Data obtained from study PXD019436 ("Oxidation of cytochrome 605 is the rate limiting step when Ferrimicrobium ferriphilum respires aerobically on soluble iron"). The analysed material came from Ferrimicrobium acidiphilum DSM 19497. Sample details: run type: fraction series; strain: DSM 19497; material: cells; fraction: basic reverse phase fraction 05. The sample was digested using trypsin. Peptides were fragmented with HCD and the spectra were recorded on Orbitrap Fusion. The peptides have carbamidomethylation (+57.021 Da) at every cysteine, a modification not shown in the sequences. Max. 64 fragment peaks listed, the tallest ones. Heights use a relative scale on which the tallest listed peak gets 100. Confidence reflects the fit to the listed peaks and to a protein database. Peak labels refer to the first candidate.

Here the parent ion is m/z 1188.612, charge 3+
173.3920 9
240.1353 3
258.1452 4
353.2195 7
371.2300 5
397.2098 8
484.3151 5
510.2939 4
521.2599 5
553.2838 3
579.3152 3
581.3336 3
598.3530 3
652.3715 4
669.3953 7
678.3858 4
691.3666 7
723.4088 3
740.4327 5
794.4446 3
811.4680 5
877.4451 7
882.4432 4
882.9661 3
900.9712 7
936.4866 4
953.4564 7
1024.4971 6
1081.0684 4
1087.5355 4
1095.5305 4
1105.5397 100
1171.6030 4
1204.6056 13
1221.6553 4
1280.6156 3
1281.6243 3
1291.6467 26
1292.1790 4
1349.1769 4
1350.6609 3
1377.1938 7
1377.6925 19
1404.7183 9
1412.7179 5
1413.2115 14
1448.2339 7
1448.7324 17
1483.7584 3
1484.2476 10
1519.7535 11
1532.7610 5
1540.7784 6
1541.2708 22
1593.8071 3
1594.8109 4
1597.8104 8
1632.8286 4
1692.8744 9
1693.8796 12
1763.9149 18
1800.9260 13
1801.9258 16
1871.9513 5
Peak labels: 1105.5397: y10; 1291.6467: y12; 1541.2708: y31^2 13C; 1377.6925: y27^2 13C; 1763.9149: b19; 1448.7324: y29^2 13C; 1801.9258: y17 13C; 1413.2115: y28^2 13C; 1800.9260: y17; 1204.6056: y11; 1693.8796: b18 13C; 1519.7535: y14; 1484.2476: y30^2 13C; 1692.8744: b18; 1404.7183: y13; 397.2098: internal PALN[Deamidated]; 1448.2339: y29^2; 691.3666: y7; 1377.1938: y27^2; 669.3953: b7; 353.2195: b4-H2O; 900.9712: y17^2; 877.4451: y8; 1540.7784: y31^2; 1412.7179: y28^2; 484.3151: b5; 521.2599: y5; 371.2300: b4; 1871.9513: y18; 740.4327: b8; 811.4680: b9; 258.1452: b3; 652.3715: b7-NH3; 1594.8109: b17 13C; 1221.6553: b26-NH3^2; 510.2939: internal PALN[Deamidated]L; 1632.8286: y15; 936.4866: y18^2; 1171.6030: b25-H2O^2; 1087.5355: y10-H2O; 240.1353: b3-H2O; 1593.8071: b17; 723.4088: b8-NH3; 794.4446: b9-NH3; 1483.7584: y30^2; 581.3336: b6-NH3; 598.3530: b6
ID: AVSLLNAAAGN[Deamidated]GIAHTMVAPALN[Deamidated]LSVPMWGLSGTEK, 0.85
Modified residues: deamidation on N11 and deamidation on N23
Formula: C157H255N41O49S2
Calculated mass: 3562.8164 Da
Cleavages seen: 19 of 35
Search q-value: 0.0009
Protein: Uncharacterized protein (FEAC_24950, A0A0D8FU75)
Species: Ferrimicrobium acidiphilum
Stretches of unproven order: A1-S3, G10-M17, P20-A21, P27-M28, G30-L31, S32-K36